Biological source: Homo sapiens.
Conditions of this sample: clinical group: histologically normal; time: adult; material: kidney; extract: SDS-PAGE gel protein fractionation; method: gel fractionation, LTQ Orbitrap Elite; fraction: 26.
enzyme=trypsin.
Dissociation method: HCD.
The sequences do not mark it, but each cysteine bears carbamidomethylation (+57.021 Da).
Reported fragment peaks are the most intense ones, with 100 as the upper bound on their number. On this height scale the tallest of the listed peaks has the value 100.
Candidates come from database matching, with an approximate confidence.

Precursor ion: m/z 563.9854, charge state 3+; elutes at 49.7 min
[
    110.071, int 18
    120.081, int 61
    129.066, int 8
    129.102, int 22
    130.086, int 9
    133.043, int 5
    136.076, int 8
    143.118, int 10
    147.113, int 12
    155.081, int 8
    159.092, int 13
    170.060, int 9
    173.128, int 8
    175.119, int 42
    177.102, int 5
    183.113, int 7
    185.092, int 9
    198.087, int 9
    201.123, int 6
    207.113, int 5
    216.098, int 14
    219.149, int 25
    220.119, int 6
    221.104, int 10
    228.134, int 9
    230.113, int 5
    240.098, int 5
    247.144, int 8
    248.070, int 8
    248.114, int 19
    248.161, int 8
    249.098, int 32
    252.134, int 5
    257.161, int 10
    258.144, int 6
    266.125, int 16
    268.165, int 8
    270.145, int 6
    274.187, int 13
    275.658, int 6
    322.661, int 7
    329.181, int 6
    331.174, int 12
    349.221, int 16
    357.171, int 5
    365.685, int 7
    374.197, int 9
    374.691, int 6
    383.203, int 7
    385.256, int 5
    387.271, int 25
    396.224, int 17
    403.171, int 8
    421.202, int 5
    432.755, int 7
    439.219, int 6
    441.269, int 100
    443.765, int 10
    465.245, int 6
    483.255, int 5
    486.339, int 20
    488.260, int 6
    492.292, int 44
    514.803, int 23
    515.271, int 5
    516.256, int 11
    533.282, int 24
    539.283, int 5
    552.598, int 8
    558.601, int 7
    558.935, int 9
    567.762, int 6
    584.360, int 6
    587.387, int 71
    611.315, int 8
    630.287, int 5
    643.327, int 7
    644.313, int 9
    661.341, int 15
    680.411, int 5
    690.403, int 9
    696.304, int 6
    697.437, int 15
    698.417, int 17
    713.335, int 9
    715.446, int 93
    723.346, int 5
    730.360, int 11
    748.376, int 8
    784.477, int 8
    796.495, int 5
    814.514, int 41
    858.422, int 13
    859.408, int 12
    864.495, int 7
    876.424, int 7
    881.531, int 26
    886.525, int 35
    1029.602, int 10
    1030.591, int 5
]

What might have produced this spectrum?
QHPGLQSQVQTVLVR
Estimated probability: 0.99
Also possible: none in contention

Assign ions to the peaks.
110.071 → imm H
155.081 → int PG
173.128 → int TV-CO
175.119 → y(1)+
183.113 → int TV-H2O
198.087 → int QS-H2O
201.123 → int TV
216.098 → int QS
228.134 → int QV
230.113 → int QT
248.114 → b(2)-H2O+
249.098 → b(2)-NH3+
257.161 → y(2)-NH3+
266.125 → b(2)+
268.165 → int PGL
274.187 → y(2)+
322.661 → b(6)-NH3++
329.181 → int LQS
331.174 → b(6)++
349.221 → y(6)-H2O++
365.685 → b(7)-H2O++
374.691 → b(7)++
387.271 → y(3)+
396.224 → int PGLQ
403.171 → b(4)-NH3+
483.255 → int PGLQS
486.339 → y(4)+
515.271 → b(5)-H2O+
516.256 → b(5)-NH3+
533.282 → b(5)+
587.387 → y(5)+
611.315 → int PGLQSQ
643.327 → b(6)-H2O+
644.313 → b(6)-NH3+
661.341 → b(6)+
697.437 → y(6)-H2O+
698.417 → y(6)-NH3+
715.446 → y(6)+
730.360 → b(7)-H2O+
748.376 → b(7)+
814.514 → y(7)+
858.422 → b(8)-H2O+
859.408 → b(8)-NH3+
876.424 → b(8)+
1029.602 → y(9)+

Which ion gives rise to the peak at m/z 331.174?
m/z 331.174 = b(6)++; the first 6 residues (QHPGLQ), charge 2+.